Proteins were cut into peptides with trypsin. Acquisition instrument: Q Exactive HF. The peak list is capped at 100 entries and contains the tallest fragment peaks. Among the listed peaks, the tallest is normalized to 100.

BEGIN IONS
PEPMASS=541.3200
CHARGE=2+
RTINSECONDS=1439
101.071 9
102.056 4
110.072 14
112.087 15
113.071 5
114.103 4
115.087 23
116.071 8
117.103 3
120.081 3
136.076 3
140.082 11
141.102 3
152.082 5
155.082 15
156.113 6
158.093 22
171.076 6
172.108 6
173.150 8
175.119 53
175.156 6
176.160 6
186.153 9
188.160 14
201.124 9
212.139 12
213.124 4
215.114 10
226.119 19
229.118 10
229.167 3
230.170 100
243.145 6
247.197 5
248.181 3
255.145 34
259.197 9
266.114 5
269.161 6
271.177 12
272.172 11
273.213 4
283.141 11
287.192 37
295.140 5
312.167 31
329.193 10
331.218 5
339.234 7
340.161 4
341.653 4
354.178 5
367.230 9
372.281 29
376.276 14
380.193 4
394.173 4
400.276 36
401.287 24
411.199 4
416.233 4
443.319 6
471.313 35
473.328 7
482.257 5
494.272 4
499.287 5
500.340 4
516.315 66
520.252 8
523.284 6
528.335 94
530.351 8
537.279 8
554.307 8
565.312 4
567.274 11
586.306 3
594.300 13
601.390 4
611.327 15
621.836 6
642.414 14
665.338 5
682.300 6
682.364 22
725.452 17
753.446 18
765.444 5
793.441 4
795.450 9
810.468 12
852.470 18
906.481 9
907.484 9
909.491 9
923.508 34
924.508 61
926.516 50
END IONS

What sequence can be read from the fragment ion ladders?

The uncharged mass of the precursor at m/z 541.3200 (2+) is 1080.625 Da.

y fragments, read from the C-terminus, starting with one water and one proton (19.018):
y1 175.119: +156.101 = R
y2 272.172: +97.053 = P
y3 329.193: +57.021 = G
y5 554.307: +225.114 = a gap that may be P + Q (this step gives no order)
y6 611.327: +57.020 = G
y7 682.364: +71.037 = A
y8 795.450: +113.086 = L/I
Last y ion to MH+: 286.18 = G with the terminal +229.16

b-ion ladder, read starting at the N-terminus, from a single proton (1.007):
b1 287.192: +286.185 = G with the terminal +229.16
b2 400.276: +113.084 = L/I
b3 471.313: +71.037 = A
b4 528.335: +57.022 = G
b6 753.446: +225.111 = a gap that may be P + Q (this step gives no order)
b7 810.468: +57.022 = G
(MH+ - H2O) less the final b ion: 253.15 = a gap that may be P + R (this step gives no order)

So far the sequence reads [TMT6plex]-GLAG<225.111>GPR, with masses in place of the unread parts. L is written for L/I.

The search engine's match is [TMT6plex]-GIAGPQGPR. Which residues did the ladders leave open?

225.111: PQ, 225.111 by calculation
Whole peptide: calculated 1080.624 Da, measured 1080.625.

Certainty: 0.99
Assignments: 101.071 imm. Q, 112.087 imm. R-NH3, 158.093 y(1)-NH3+, 175.119 y(1)+, 226.119 internal-AGP, 230.170 cleaved tag, 255.145 y(2)-NH3+, 259.197 a(1)+, 272.172 y(2)+, 283.141 internal-GPQ, 287.192 b(1)+, 312.167 y(3)-NH3+, 329.193 y(3)+, 340.161 internal-GPQG, 354.178 internal-AGPQ, 372.281 a(2)+, 380.193 internal-PQGP, 400.276 b(2)+, 443.319 a(3)+, 471.313 b(3)+, 500.340 a(4)+, 528.335 b(4)+, 537.279 y(5)-NH3+, 554.307 y(5)+, 594.300 y(6)-NH3+, 611.327 y(6)+, 665.338 y(7)-NH3+, 682.364 y(7)+, 725.452 a(6)+, 753.446 b(6)+, 793.441 b(7)-NH3+, 795.450 y(8)+, 810.468 b(7)+